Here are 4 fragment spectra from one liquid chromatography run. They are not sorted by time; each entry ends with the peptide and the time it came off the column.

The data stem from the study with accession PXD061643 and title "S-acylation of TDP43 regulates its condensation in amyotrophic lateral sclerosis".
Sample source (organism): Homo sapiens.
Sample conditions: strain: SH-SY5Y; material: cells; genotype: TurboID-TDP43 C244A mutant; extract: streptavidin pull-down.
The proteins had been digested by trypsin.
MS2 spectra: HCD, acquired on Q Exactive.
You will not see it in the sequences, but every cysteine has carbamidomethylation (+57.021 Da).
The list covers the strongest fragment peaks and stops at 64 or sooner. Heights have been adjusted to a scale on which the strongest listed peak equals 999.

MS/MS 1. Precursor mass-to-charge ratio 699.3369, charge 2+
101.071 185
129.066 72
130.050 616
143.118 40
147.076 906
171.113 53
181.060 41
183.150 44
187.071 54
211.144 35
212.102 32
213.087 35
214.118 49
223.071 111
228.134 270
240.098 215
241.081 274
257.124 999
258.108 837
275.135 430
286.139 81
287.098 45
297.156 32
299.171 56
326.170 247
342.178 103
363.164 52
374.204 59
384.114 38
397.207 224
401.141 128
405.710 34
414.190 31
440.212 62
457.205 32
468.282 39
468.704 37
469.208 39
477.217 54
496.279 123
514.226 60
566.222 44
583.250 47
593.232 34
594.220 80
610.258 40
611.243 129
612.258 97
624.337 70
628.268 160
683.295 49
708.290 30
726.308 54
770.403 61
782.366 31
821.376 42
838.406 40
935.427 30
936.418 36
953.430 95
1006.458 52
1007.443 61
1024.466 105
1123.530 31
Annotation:
| m/z | ion |
|---|---|
| 147.076 | y_1 +Q |
| 275.135 | y_2 +Q |
| 374.204 | y_3 +V |
| 770.403 | y_7 |
| 129.066 | b_2 +AG |
| 228.134 | b_3 +V |
| 342.178 | b_4 +N |
| 457.205 | b_5 +N[+0.9840] |
| 514.226 | b_6 +G |
| 628.268 | b_7 +N |
| 838.406 | b_9 +PL |
| 953.430 | b_10 +D |
| 1024.466 | b_11 +A |
| 1123.530 | b_12 +V |
| 130.050 | y_1-NH3 |
| 257.124 | y_2-H2O |
| 258.108 | y_2-NH3 |
| 610.258 | b_7-H2O |
| 611.243 | b_7-NH3 |
| 708.290 | b_8-NH3 |
| 821.376 | b_9-NH3 |
| 935.427 | b_10-H2O |
| 1006.458 | b_11-H2O |
| 1007.443 | b_11-NH3 |
| 101.071 | a_2 |
| 143.118 | int AV-CO |
| 171.113 | int AV |
| 183.150 | int PL-CO |
| 187.071 | int DA |
| 211.144 | int PL |
| 212.102 | int NP |
| 214.118 | int VN |
| 286.139 | int DAV |
| 287.098 | int NN[+0.9840]G |
| 299.171 | int AVQ |
| 326.170 | int PLD |
| 397.207 | int PLDA |
| 401.141 | int NN[+0.9840]GN |
| 440.212 | int NPLD |
| 496.279 | int PLDAV |
| 624.337 | int PLDAVQ |
First choice: AGVNN[+0.9840]GNPLDAVQQ (confidence 0.98)
RT: 36.1 min

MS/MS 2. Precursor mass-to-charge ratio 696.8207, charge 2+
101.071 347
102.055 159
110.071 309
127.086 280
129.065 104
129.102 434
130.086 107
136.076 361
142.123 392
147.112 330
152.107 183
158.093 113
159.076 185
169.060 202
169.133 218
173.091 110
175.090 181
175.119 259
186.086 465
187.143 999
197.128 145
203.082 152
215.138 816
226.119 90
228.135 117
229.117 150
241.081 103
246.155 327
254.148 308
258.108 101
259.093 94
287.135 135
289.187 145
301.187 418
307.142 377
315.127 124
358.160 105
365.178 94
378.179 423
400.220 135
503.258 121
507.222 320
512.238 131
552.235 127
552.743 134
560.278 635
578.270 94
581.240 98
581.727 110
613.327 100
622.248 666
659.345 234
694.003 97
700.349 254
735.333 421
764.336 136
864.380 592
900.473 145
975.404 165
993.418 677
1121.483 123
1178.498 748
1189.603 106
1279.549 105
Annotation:
| m/z | ion |
|---|---|
| 147.112 | y_1 +K |
| 307.142 | y_2 +C |
| 378.179 | y_3 +A |
| 507.222 | y_4 +E |
| 622.248 | y_5 +D |
| 735.333 | y_6 +I |
| 864.380 | y_7 +E |
| 993.418 | y_8 +E |
| 1121.483 | y_9 +Q |
| 1178.498 | y_10 +G |
| 1279.549 | y_11 +T |
| 215.138 | b_2 +LT |
| 400.220 | b_4 +GQ |
| 129.102 | y_1-H2O |
| 130.086 | y_1-NH3 |
| 975.404 | y_8-H2O |
| 552.235 | y_9-H2O²⁺ |
| 581.240 | y_10-NH3²⁺ |
| 197.128 | b_2-H2O |
| 254.148 | b_3-H2O |
| 512.238 | b_5-NH3 |
| 187.143 | a_2 |
| 158.093 | int GQ-CO |
| 159.076 | int TG |
| 186.086 | int GQ |
| 229.117 | int ID |
| 241.081 | int EE-H2O |
| 258.108 | int QE |
| 259.093 | int EE |
| 287.135 | int TGQ |
| 315.127 | int GQE |
| 358.160 | int EID |
| 101.071 | imm. Q |
| 102.055 | imm. E |
First choice: LTGQEEIDEACK (confidence 0.99)
RT: 19.5 min

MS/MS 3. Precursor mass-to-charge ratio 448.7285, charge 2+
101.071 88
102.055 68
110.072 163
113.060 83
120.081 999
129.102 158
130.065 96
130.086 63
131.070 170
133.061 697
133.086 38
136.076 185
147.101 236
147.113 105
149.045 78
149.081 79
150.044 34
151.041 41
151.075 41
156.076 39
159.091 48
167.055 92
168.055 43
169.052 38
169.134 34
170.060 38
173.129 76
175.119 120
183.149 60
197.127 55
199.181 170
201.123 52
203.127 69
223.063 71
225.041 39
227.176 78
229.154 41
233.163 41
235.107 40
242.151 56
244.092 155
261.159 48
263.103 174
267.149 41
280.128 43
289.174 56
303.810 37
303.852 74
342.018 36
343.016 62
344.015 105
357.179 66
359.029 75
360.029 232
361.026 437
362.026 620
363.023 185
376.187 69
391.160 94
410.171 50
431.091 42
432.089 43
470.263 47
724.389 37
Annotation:
| m/z | ion |
|---|---|
| 133.061 | y_1 +N |
| 280.128 | y_2 +F |
| 227.176 | b_2 +LL |
| 470.263 | b_4 +QD |
| 263.103 | y_2-NH3 |
| 410.171 | y_3-NH3 |
| 199.181 | a_2 |
| 357.179 | int LQD |
| 391.160 | int QDF |
| 101.071 | imm. Q |
| 120.081 | imm. F |
First choice: LLQDFFN (confidence 0.95)
RT: 51.7 min

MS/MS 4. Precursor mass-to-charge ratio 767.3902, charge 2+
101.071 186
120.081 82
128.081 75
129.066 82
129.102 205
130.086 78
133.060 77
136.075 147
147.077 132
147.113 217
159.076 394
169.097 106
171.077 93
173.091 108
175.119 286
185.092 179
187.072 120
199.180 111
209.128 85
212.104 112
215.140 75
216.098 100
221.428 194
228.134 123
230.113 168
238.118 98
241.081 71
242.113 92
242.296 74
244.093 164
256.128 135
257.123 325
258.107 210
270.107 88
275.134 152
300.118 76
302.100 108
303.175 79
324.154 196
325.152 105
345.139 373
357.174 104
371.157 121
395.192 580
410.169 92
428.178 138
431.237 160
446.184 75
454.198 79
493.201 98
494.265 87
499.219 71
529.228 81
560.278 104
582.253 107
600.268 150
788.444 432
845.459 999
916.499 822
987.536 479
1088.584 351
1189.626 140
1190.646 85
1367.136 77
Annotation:
| m/z | ion |
|---|---|
| 175.119 | y_1 +R |
| 303.175 | y_2 +Q |
| 431.237 | y_3 +Q |
| 788.444 | y_6 +PLF |
| 845.459 | y_7 +G |
| 916.499 | y_8 +A |
| 987.536 | y_9 +A |
| 494.265 | y_9²⁺ |
| 1088.584 | y_10 +T |
| 1189.626 | y_11 +T |
| 159.076 | b_2 +TG |
| 230.113 | b_3 +A |
| 345.139 | b_4 +D |
| 446.184 | b_5 +T |
| 212.104 | b_3-H2O |
| 428.178 | b_5-H2O |
| 529.228 | b_6-H2O |
| 600.268 | b_7-H2O |
| 129.066 | int GA |
| 173.091 | int TA |
| 187.072 | int AD |
| 244.093 | int GAD |
| 257.123 | int QQ |
| 101.071 | imm. Q |
| 120.081 | imm. F |
First choice: TGADTTAAGPLFQQR (confidence 0.99)
RT: 33.1 min